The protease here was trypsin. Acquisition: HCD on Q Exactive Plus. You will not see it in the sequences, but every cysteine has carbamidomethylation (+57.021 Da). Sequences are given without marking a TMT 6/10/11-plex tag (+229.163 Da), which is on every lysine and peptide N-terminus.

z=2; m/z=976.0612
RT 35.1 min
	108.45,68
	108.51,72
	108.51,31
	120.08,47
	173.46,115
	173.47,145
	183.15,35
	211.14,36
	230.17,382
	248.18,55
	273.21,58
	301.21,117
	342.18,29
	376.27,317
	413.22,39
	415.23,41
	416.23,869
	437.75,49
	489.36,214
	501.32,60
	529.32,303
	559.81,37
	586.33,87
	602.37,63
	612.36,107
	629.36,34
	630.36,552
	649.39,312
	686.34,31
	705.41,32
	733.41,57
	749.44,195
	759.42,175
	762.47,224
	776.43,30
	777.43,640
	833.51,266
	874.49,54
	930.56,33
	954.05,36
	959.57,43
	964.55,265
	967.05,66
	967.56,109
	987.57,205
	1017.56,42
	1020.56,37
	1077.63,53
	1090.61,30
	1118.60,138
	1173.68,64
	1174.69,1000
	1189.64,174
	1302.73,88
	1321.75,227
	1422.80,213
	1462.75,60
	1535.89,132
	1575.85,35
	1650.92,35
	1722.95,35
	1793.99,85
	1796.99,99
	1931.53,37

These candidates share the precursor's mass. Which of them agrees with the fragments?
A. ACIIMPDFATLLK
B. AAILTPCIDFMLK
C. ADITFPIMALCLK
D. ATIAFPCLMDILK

Which one? C, ADITFPIMALCLK. Compare the matched b and y ions: 6 for A, 6 for B, 24 for C and 6 for D.

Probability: 99%
What each peak is:
  120.08 imm F
  183.15 int. PI-CO
  211.14 int. PI
  230.17 cleaved tag
  273.21 a(1)
  301.21 b(1)
  342.18 int. PIM
  376.27 y(1)
  413.22 int. PIMA
  416.23 b(2)
  489.36 y(2)
  501.32 a(3)
  529.32 b(3)
  602.37 a(4)
  612.36 b(4)-H2O
  630.36 b(4)
  649.39 y(3)
  686.34 int. PIMALC
  749.44 a(5)
  759.42 b(5)-H2O
  762.47 y(4)
  777.43 b(5)
  833.51 y(5)
  874.49 b(6)
  959.57 a(7)
  964.55 y(6)
  967.05 precursor-H2O^2
  967.56 precursor-H2O^2 isotope
  987.57 b(7)
  1077.63 y(7)
  1090.61 a(8)
  1118.60 b(8)
  1174.69 y(8)
  1189.64 b(9)
  1302.73 b(10)
  1321.75 y(9)
  1422.80 y(10)
  1462.75 b(11)
  1535.89 y(11)
  1575.85 b(12)
  1650.92 y(12)